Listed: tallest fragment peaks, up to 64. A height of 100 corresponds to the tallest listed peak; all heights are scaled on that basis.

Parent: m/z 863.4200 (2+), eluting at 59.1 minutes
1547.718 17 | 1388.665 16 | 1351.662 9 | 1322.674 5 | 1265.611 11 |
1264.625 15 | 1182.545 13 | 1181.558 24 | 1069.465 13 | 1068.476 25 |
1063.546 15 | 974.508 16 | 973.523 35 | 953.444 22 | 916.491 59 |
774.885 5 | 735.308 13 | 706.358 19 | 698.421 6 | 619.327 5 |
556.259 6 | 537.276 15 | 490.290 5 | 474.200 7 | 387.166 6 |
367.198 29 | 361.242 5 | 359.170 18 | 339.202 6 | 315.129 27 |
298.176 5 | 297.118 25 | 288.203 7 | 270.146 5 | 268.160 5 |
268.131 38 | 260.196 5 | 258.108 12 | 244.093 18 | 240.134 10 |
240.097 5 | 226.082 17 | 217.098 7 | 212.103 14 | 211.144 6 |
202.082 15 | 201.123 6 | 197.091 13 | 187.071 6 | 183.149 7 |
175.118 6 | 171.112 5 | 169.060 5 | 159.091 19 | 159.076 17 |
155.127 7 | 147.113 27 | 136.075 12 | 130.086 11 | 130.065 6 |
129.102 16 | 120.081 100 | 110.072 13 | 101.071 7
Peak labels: 147.11 -> y(1) +K, 260.20 -> y(2) +I, 361.24 -> y(3) +T, 490.29 -> y(4) +E, 619.33 -> y(5) +E, 706.36 -> y(6) +S, 916.49 -> y(8) +PI, 1063.55 -> y(9) +F, 1264.63 -> y(11) +SN, 244.09 -> b(2) +E(cam)G, 315.13 -> b(3) +A, 129.10 -> y(1)-H2O, 130.09 -> y(1)-NH3, 226.08 -> b(2)-H2O, 297.12 -> b(3)-H2O, 159.08 -> a(1), 298.18 -> internal PIS, 359.17 -> internal NFP, 556.26 -> internal PISEE, 120.08 -> immonium F
ID: E(cam)GAFSNFPISEETIK, probability 0.70; else (cam)-EGAFSNFPISEETIK, probability 0.20
The site of the modification is ambiguous.
Neutral mass: 1724.825 Da

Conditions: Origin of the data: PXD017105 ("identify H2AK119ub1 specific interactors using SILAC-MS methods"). This one is from Homo sapiens. Sample details: strain: HEK293T; material: nuclear extract pull-down; extract: mononucleosome pull-down, in-gel digest; bait: H2AK119ub1 mononucleosome and unmodified H2A mononucleosome mixed. enzyme=trypsin. The fragmentation method was HCD, and the measurements were made on Q Exactive.